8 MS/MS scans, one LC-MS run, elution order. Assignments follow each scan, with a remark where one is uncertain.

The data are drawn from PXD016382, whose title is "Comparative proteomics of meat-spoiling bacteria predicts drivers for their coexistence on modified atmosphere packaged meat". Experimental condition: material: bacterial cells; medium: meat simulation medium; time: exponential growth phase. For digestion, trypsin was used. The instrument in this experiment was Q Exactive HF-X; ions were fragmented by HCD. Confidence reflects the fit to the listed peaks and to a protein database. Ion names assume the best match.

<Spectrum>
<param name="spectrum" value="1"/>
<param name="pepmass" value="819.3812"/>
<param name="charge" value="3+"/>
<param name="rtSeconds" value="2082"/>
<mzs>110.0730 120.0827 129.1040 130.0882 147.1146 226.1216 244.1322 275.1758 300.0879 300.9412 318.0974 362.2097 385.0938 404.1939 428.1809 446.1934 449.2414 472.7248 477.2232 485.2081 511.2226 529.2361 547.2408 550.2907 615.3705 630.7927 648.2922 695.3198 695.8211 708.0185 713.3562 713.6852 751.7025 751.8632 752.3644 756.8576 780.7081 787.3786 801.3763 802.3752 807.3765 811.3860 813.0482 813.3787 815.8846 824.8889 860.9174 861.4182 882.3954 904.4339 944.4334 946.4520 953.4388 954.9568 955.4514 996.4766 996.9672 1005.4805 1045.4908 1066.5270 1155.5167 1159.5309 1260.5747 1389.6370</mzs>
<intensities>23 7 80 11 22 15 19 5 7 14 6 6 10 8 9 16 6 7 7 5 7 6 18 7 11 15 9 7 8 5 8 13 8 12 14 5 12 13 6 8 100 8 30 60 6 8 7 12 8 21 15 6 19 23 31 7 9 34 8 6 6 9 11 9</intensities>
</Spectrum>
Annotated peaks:
147.1146 y1 +K
275.1758 y2 +Q
362.2097 y3 +S
449.2414 y4 +S
550.2907 y5 +T
807.3765 y7 +PC(+57.02)
404.1939 y7++
944.4334 y8 +H
472.7248 y8++
1045.4908 y9 +T
1159.5309 y10 +N
1260.5747 y11 +T
630.7927 y11++
1389.6370 y12 +E
695.3198 y12++
751.8632 y13++ +I
787.3786 y14++ +A
860.9174 y15++ +F
904.4339 y16++ +S
954.9568 y17++ +T
1005.4805 y18++ +T
713.3562 y19+++ +K
751.7025 y20+++ +D
780.7081 y21+++ +S
318.0974 b3 +DSD
446.1934 b4 +K
547.2408 b5 +T
648.2922 b6 +T
882.3954 b8 +SF
953.4388 b9 +A
477.2232 b9++
1066.5270 b10 +I
824.8889 b15++
129.1040 y1-H2O
130.0882 y1-NH3
946.4520 y17-NH3++
996.4766 y18-H2O++
996.9672 y18-NH3++
300.0879 b3-H2O
428.1809 b4-H2O
529.2361 b5-H2O
815.8846 b15-H2O++
813.0482 prec-H2O+++
813.3787 prec-NH3+++
244.1322 int(DK)
110.0730 immonium H
120.0827 immonium F
695.8211 y12++ 13C
713.6852 y19+++ 13C
752.3644 y13++ 13C
861.4182 y15++ 13C
955.4514 y17++ 13C
Top hit: DSDKTTSFAIETNTHPC(+57.02)TSSQK selected as M+1
Certainty: 0.99
Mods: carbamidomethylation on C17
Monoisotopic mass: 2454.0969 Da
Explained intensity: 89%
Stretches of unproven order: P16-C17

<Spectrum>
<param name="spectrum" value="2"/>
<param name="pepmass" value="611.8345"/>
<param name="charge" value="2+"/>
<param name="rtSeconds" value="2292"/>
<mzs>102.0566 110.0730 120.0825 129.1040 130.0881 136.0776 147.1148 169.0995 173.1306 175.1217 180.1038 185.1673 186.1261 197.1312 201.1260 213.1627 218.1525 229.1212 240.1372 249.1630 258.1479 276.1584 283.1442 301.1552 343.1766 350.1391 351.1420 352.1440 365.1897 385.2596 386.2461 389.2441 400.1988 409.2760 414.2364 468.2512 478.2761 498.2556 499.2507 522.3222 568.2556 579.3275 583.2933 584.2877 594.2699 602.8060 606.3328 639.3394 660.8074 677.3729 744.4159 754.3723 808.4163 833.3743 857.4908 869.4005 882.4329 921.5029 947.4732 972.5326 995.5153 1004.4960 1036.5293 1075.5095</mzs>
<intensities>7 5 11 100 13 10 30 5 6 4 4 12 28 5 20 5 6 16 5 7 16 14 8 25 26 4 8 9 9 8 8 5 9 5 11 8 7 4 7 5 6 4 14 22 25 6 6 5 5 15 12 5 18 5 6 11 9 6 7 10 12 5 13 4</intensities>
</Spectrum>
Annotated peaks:
147.1148 y1 +K
218.1525 y2 +A
365.1897 y3 +M(+15.99)
478.2761 y4 +I
606.3328 y5 +Q
677.3729 y6 +A
808.4163 y7 +M
921.5029 y8 +I
1036.5293 y9 +D
186.1261 b2 +GK
301.1552 b3 +D
414.2364 b4 +I
1004.4960 b9
129.1040 y1-H2O
130.0881 y1-NH3
201.1260 y2-NH3
744.4159 y7-CH4SO
972.5326 y9-CH4SO
169.0995 b2-NH3
283.1442 b3-H2O
386.2461 a4
579.3275 prec-CH4SO++
Top hit: GKDIMAQIM(+15.99)AK selected as M+1
Certainty: 0.99
Mods: oxidation on M9
Monoisotopic mass: 1220.6257 Da
Explained intensity: 49%
Stretches of unproven order: G1-K2

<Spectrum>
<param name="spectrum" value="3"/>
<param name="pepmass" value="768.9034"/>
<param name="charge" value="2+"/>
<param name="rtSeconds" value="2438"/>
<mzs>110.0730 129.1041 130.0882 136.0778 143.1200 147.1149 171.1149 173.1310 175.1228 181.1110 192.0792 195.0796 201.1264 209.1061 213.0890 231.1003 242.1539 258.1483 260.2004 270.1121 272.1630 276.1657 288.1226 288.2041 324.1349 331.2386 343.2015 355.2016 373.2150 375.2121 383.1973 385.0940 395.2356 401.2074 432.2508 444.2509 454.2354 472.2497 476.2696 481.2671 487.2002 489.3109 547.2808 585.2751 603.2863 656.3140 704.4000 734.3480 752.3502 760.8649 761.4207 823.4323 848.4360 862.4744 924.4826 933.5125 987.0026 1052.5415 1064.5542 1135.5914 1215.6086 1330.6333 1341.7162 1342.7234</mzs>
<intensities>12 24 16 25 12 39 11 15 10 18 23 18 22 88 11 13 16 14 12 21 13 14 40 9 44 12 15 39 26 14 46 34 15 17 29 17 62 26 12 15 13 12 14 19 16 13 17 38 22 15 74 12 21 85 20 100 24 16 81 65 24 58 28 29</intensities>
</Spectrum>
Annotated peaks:
147.1149 y1 +K
260.2004 y2 +I
331.2386 y3 +A
489.3109 y5 +SA
704.4000 y7 +SQ
761.4207 y8 +G
862.4744 y9 +T
933.5125 y10 +A
1064.5542 y11 +M
1135.5914 y12 +A
231.1003 b2 +ET
288.1226 b3 +G
401.2074 b4 +L
472.2497 b5 +A
603.2863 b6 +M
129.1041 y1-H2O
130.0882 y1-NH3
213.0890 b2-H2O
270.1121 b3-H2O
383.1973 b4-H2O
454.2354 b5-H2O
585.2751 b6-H2O
656.3140 b7-H2O
373.2150 a4
444.2509 a5
143.1200 int(GL-CO)
171.1149 int(GL)
242.1539 int(GLA)
272.1630 int(TGL)
343.2015 int(TGLA)
Top hit: ETGLAMATGSQSAAIK selected as M+1
Certainty: 0.99
Mods: none
Monoisotopic mass: 1534.7661 Da
Explained intensity: 54%
Stretches of unproven order: E1-T2, S10-Q11, S12-A13

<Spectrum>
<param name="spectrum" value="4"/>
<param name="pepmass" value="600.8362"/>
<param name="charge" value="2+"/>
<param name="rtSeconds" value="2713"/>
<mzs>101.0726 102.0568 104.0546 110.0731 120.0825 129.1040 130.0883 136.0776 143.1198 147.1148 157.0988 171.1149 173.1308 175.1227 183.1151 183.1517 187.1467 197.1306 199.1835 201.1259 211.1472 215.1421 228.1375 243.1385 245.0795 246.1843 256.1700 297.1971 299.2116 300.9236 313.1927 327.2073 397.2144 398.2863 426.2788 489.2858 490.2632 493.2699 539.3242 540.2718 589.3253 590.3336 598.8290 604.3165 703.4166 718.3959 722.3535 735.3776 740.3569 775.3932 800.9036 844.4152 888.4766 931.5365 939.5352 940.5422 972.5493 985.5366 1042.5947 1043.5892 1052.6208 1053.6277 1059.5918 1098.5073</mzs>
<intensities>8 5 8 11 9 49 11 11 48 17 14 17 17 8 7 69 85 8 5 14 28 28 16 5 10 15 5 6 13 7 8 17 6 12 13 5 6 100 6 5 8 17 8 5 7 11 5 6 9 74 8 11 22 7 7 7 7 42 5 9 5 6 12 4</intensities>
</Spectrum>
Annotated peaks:
147.1148 y1 +K
246.1843 y2 +V
589.3253 y5 +VDE
775.3932 y7 +GE
888.4766 y8 +I
985.5366 y9 +P
493.2699 y9++
215.1421 b2 +TL
129.1040 y1-H2O
130.0883 y1-NH3
197.1306 b2-H2O
187.1467 a2
397.2144 int(PIGE)
102.0568 immonium E
590.3336 y5 13C
Top hit: TLPIGEVDEVK selected as M+1
Certainty: 0.99
Mods: none
Monoisotopic mass: 1198.6445 Da
Explained intensity: 47%
Stretches of unproven order: T1-L2, G5-E6, V7-E9

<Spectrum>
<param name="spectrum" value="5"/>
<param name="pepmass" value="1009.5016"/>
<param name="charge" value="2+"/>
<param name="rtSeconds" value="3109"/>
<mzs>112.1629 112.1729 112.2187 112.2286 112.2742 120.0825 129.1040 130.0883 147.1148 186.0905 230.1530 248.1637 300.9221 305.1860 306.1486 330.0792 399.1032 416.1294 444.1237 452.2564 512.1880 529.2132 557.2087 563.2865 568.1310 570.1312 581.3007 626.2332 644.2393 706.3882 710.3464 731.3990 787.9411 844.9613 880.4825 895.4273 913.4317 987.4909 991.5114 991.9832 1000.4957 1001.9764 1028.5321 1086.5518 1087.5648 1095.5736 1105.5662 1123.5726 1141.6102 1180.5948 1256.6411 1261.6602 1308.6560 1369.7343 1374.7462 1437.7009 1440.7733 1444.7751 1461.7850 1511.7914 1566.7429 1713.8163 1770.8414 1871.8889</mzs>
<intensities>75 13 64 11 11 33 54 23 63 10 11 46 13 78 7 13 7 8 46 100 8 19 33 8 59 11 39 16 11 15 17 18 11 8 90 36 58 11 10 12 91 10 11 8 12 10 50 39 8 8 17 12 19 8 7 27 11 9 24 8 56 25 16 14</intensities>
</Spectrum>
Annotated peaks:
147.1148 y1 +K
248.1637 y2 +T
305.1860 y3 +G
452.2564 y4 +F
581.3007 y5 +E
710.3464 y6 +E
895.4273 y8 +GQ
1105.5662 y10 +PI
1261.6602 y11 +R
1374.7462 y12 +L
1461.7850 y13 +S
731.3990 y13++
787.9411 y14++ +I
844.9613 y15++ +N
880.4825 y16++ +A
330.0792 b3 +C(+39.99)DA
444.1237 b4 +N
557.2087 b5 +I
644.2393 b6 +S
913.4317 b8 +LR
1123.5726 b10 +PI
1180.5948 b11 +G
1308.6560 b12 +Q
1437.7009 b13 +E
1566.7429 b14 +E
1713.8163 b15 +F
1770.8414 b16 +G
1871.8889 b17 +T
129.1040 y1-H2O
130.0883 y1-NH3
230.1530 y2-H2O
563.2865 y5-H2O
1087.5648 y10-H2O
1444.7751 y13-NH3
626.2332 b6-H2O
416.1294 a4
529.2132 a5
1095.5736 a10
1000.4957 prec-H2O++
186.0905 int(AN)
306.1486 int(FGT)
120.0825 immonium F
Top hit: C(+39.99)DANISLRPIGQEEFGTK
Certainty: 0.75
Also possible: anything else, probability 0.25

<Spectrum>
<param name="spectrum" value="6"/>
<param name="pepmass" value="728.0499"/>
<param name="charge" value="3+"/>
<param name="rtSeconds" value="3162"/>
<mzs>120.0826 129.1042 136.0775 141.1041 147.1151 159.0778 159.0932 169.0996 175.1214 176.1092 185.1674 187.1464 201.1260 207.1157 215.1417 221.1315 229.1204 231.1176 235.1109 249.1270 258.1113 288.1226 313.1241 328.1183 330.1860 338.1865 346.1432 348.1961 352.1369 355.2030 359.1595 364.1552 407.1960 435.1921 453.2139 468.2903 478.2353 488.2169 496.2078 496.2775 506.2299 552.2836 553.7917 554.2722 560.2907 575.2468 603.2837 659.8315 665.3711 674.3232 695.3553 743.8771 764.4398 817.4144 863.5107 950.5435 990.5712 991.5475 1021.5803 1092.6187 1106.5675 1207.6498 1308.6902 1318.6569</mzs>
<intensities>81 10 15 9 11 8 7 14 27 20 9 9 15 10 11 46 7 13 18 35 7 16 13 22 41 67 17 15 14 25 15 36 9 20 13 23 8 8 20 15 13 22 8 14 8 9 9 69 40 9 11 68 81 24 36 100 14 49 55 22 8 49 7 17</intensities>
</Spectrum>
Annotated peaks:
175.1214 y1 +R
991.5475 y8
496.2775 y8++
1106.5675 y9 +D
553.7917 y9++
1318.6569 y11 +PD
659.8315 y11++
695.3553 y12++ +A
743.8771 y13++ +P
817.4144 y14++ +F
235.1109 b2 +FS
348.1961 b3 +I
330.1860 b3-H2O
207.1157 a2
328.1183 int(PDD)
496.2078 int(PAPDD)
120.0826 immonium F
136.0775 immonium Y
Top hit: FSIVTFPAPDDPSQNYVKR selected as M+1
Certainty: 0.99
Mods: none
Monoisotopic mass: 2180.0902 Da
Explained intensity: 34%
Stretches of unproven order: F1-S2, V4-T5, P9-D10, P12-K18

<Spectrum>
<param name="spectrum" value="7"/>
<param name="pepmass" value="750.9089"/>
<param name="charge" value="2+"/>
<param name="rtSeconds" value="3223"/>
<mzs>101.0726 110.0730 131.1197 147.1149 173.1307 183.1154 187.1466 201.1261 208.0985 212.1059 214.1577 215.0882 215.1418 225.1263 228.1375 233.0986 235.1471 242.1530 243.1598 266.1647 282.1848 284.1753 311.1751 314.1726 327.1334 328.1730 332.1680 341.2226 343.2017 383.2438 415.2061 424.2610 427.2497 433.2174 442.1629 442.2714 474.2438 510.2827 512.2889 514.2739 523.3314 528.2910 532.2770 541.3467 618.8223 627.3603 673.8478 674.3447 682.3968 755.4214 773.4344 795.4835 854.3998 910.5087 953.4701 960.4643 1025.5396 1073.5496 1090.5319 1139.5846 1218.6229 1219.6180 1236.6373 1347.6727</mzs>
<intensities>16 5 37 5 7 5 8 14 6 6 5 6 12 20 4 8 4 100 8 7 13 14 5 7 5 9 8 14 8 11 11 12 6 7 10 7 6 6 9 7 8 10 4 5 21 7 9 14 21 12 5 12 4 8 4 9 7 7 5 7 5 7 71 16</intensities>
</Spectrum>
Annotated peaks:
960.4643 y8
1073.5496 y9 +L
314.1726 b3 +ELA
427.2497 b4 +L
1025.5396 b10
225.1263 b2-H2O
215.1418 a2
110.0730 immonium H
Top hit: ELALLADELGYHR selected as M+1
Certainty: 0.30
Also possible: anything else, probability 0.70

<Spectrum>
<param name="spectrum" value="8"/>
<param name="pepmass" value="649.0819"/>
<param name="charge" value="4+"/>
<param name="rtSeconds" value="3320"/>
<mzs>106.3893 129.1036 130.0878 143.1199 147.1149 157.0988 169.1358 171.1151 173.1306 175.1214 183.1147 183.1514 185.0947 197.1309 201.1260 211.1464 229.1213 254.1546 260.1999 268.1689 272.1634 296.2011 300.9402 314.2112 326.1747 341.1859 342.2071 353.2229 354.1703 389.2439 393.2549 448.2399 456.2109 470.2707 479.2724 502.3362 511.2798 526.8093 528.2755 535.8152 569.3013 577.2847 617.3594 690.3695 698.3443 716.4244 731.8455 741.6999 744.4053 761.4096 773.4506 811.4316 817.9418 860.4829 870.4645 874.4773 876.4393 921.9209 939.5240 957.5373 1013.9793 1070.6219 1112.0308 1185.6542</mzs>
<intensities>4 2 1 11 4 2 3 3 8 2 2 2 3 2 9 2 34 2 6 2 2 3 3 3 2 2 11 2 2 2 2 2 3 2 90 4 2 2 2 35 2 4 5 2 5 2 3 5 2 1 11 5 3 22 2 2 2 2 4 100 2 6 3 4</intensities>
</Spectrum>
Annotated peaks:
175.1214 y1 +R
448.2399 y3 +C(+57.02)I
577.2847 y4 +E
690.3695 y5 +L
761.4096 y6 +A
876.4393 y7 +D
921.9209 y15++
1013.9793 y17++ +AL
741.6999 y19+++ +PV
171.1151 b2 +GI
272.1634 b3 +T
254.1546 b3-H2O
353.2229 b4-H2O
143.1199 a2
Top hit: GITVPVALHLDHGDYEDALEC(+57.02)IR
Certainty: 0.90
Mods: carbamidomethylation on C21
Monoisotopic mass: 2592.2642 Da
Explained intensity: 8%
Stretches of unproven order: G1-I2, P5-V6, A7-L8, H9-E16, C21-I22